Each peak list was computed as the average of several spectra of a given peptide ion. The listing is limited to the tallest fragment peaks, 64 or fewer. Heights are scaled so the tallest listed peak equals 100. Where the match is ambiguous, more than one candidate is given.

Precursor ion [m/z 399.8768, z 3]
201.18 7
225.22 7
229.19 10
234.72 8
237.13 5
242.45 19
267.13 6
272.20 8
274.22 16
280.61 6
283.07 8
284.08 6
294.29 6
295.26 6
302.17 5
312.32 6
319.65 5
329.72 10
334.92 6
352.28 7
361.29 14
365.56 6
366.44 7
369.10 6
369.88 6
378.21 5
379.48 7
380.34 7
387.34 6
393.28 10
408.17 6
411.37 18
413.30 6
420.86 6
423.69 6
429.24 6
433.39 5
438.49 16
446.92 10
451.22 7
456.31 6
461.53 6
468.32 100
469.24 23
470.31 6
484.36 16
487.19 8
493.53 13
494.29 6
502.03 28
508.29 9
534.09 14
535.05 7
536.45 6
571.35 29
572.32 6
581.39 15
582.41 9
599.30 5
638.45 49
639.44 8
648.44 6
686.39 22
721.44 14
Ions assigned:
468.32 y4
638.45 y6
469.24 y4 13C
411.37 y3
274.22 y2
581.39 y5
393.28 y7 2+ or y3-H2O
639.44 y6 13C
225.22 b2-NH3
413.30 b4
Proposed sequence: LQGNM[+15.9949]GIGHVR, 99%
Formula: C49H84N18O15S
Theoretical neutral mass: 1196.6084 Da
Share of listed intensity explained: 35%
Backbone bonds with an ion: 6 of 10
Species: Escherichia coli
Stretches of unproven order: L1-N4, V10-R11

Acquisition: The origin of the sample is Escherichia coli. Fragmentation type: HCD. Fragments were measured at unit resolution, so match them within 0.5 m/z.